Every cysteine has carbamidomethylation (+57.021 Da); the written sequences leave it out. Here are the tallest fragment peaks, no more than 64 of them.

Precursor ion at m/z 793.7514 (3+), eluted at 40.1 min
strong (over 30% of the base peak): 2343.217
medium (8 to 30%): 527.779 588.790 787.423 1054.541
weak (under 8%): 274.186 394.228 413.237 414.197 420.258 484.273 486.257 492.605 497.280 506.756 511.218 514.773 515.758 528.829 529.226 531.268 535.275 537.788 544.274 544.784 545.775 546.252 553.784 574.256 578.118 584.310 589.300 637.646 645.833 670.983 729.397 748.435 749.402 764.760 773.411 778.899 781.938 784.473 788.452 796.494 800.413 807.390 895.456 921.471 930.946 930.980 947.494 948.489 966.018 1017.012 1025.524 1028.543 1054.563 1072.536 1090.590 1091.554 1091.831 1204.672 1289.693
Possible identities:
1) TPITAFNTTTGAITTTPTISDVR - 90%
Elemental formula: C103H171N27O37
Theoretical neutral mass: 2378.2329 Da
Backbone bonds with an ion: 6 of 22
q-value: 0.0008
Organism: Caulobacter vibrioides
Order taken from the database: T1-T4, F6-T9, T10-I13, P17-D21, V22-R23
Fragment matches: 274.186: y2 | 787.423: y7 | 1090.590: y10 | 948.489: y18 2+ | 413.237: b4 | 484.273: b5 | 947.494: b9 | 1289.693: b13 | 486.257: y9-H2O 2+ | 1025.524: y20-H2O 2+

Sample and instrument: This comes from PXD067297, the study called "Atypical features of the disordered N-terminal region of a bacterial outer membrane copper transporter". Organism(s): Caulobacter vibrioides NA1000. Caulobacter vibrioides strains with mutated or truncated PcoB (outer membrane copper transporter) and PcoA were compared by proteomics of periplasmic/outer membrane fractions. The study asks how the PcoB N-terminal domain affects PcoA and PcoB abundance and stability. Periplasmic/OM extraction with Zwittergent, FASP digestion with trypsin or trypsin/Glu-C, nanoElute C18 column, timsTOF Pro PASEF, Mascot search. Sample details: strain: NA1000; medium: PYE. Proteins were subjected to digestion with trypsin. Source instrument: timsTOF Pro.